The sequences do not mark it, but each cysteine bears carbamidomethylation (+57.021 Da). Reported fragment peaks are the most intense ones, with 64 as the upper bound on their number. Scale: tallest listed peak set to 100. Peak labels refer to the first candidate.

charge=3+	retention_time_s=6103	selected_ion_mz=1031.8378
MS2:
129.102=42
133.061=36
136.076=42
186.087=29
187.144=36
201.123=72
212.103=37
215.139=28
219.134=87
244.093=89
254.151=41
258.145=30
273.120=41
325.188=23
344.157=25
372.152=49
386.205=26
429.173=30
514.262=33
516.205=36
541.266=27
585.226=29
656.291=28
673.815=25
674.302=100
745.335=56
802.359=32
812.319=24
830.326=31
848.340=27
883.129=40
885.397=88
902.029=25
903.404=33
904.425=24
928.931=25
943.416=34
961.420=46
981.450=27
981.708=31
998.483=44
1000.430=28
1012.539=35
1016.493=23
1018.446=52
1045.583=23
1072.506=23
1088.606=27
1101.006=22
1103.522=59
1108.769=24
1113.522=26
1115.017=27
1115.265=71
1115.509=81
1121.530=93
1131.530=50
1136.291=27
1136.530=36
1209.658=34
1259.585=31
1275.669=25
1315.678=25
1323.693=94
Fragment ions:
219.134,y2
1121.530,y12
244.093,b2
372.152,b3
429.173,b4
516.205,b5
848.340,b9
961.420,b10
1018.446,b11
1131.530,b12
1259.585,b13
201.123,y2-H2O
1103.522,y12-H2O
585.226,b6-H2O
830.326,b9-H2O
943.416,b10-H2O
1000.430,b11-H2O
1113.522,b12-H2O
344.157,a3
258.145,internal SLG
273.120,internal QGS
386.205,internal GLQS
Best hit: DQQGSSSSALGLQSLGLSGQAPSSSSLDAGTLS
Assignment confidence: 90%
Mods: none; Molecular formula: C125H209N37O54; Theoretical neutral mass: 3092.4746 Da; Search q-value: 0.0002; Residues the ladder does not order: D1-Q2, S6-A9, S14-A21, P22-T31, L32-S33

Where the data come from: Cleaved with Asp-N. The fragmentation method was HCD, and the measurements were made on Orbitrap Exploris 480.